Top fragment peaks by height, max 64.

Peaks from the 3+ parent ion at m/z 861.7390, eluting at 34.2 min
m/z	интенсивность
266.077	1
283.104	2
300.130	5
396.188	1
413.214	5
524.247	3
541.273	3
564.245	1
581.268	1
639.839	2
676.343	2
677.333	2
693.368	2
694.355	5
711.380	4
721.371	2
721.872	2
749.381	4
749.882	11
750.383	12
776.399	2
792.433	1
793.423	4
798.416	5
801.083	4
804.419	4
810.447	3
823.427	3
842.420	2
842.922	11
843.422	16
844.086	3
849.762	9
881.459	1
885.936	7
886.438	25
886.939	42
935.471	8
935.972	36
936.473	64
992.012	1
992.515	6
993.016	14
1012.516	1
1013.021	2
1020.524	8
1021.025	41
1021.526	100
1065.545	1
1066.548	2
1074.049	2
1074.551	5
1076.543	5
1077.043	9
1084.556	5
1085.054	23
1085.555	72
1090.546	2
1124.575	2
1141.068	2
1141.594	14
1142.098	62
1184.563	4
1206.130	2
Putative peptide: SQSSNDTFPTAMHVALYQEVETK
Assignment confidence: tentative
Other possibilities: GSANYKANNVATDANHSYTSRVDK (speculative)
Peak assignments for the leading candidate:
1184.563 y21^2

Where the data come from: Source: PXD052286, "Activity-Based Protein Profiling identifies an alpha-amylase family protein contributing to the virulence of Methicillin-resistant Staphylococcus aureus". The sample derives from Staphylococcus aureus. Experimental condition: strain: USA300 JE2; material: cells; medium: tryptic soy agar with 100 mM MgCl2; time: 24 h growth; extract: streptavidin enrichment of probe-labelled proteins. The protease used was trypsin. The spectra come from LTQ Orbitrap, and fragmentation was by CID.